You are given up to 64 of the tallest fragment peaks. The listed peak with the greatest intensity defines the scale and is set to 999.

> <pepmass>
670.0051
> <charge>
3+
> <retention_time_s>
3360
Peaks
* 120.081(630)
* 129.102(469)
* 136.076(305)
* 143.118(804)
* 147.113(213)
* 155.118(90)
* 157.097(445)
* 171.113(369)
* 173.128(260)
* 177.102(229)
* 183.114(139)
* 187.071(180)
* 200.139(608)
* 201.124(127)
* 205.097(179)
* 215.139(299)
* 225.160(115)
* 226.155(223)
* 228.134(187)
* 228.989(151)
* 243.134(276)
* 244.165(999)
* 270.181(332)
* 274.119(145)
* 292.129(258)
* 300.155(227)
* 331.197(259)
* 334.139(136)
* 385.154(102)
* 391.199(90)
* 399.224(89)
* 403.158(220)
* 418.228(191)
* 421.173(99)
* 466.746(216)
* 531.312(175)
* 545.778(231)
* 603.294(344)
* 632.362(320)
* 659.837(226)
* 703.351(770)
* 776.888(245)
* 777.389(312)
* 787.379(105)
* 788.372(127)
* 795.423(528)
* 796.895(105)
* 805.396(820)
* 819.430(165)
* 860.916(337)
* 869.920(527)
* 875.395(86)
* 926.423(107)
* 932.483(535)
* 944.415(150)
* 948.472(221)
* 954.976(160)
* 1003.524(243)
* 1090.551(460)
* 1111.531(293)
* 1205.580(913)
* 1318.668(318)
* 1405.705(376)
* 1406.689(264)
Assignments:
m/z 147.11: y1
m/z 244.17: y2
m/z 331.20: y3
m/z 418.23: y4
m/z 531.31: y5
m/z 632.36: y6
m/z 795.42: y7
m/z 932.48: y8
m/z 466.75: y8++
m/z 1003.52: y9
m/z 1090.55: y10
m/z 545.78: y10++
m/z 1205.58: y11
m/z 603.29: y11++
m/z 1318.67: y12
m/z 659.84: y12++
m/z 1405.71: y13
m/z 703.35: y13++
m/z 776.89: y14++
m/z 805.40: y15++
m/z 869.92: y16++
m/z 954.98: y18++
m/z 157.10: b2
m/z 270.18: b3
m/z 399.22: b4
m/z 226.16: y2-H2O
m/z 860.92: y16-H2O++
m/z 129.10: a2
m/z 143.12: GI-CO internal
m/z 171.11: GI internal
m/z 173.13: SI-CO internal
m/z 177.10: GF-CO internal
m/z 183.11: SI-H2O internal
m/z 187.07: EG internal
m/z 201.12: SI internal
m/z 205.10: GF internal
m/z 215.14: TL internal
m/z 243.13: IE internal
m/z 274.12: GFS-H2O internal
m/z 292.13: GFS internal
m/z 300.16: GIE internal
m/z 334.14: EGF internal
m/z 421.17: EGFS internal
m/z 120.08: immonium F
m/z 136.08: immonium Y
m/z 777.39: y14++ isotope
Rank 1: VGIEGFSIDSAHYTLSSPK (99%)
PTMs: none
Elemental formula: C90H138N22O30
Precursor error: -0.7 ppm
Matched intensity: 83%
Bonds covered: 18 of 18
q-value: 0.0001

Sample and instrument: Sample details: organism: Metallosphaera javensis; material: whole cells; treatment: none (host monoculture). The proteins underwent trypsin digestion. MS/MS on Orbitrap Exploris 480, fragmentation by HCD.